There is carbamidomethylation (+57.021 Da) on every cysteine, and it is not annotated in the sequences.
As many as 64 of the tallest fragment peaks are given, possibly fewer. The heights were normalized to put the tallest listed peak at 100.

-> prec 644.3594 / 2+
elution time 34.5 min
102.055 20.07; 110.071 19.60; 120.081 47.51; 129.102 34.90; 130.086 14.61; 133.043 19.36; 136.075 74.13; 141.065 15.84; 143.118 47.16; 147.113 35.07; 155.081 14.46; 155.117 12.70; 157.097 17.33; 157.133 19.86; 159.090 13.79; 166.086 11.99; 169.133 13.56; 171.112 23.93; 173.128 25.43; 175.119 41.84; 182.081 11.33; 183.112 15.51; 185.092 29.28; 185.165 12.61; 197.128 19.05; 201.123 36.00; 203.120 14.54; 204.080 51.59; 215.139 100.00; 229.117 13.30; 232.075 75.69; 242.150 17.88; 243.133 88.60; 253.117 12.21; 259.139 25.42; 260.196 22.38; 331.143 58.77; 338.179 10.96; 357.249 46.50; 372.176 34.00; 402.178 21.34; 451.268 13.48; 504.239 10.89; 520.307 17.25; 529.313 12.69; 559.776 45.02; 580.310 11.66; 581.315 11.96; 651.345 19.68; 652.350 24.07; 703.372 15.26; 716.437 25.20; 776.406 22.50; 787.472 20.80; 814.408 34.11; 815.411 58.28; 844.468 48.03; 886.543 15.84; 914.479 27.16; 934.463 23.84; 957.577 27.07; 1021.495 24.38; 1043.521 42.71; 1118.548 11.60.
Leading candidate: CAVAVAPVYPIK
Chance of being right: 0.99
Other possibilities: -
Formula: C60H98N14O15S
Monoisotopic mass: 1286.7057 Da
Precursor error: -1.1 ppm
Bonds covered: 9 of 11
Annotation:
y1-H2O+	129.102
y1-NH3+	130.086
a1+	133.043
imm(Y)	136.075
y1+	147.113
a2+	204.080
b2+	232.075
internal-AVA	242.150
y2+	260.196
b3+	331.143
y3+	357.249
b4+	402.178
y4+	520.307
y6+	716.437
y7+	787.472
y8+	886.543
y9+	957.577

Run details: The sample was prepared from Arabidopsis thaliana. The sample: material: anthers; time: flower stage 12-15; genotype: QQS overexpression (35S:QQS-Flag); extract: anti-FLAG immunoprecipitation. The proteins underwent trypsin digestion. The measurements used LTQ as the mass spectrometer and HCD for fragmentation.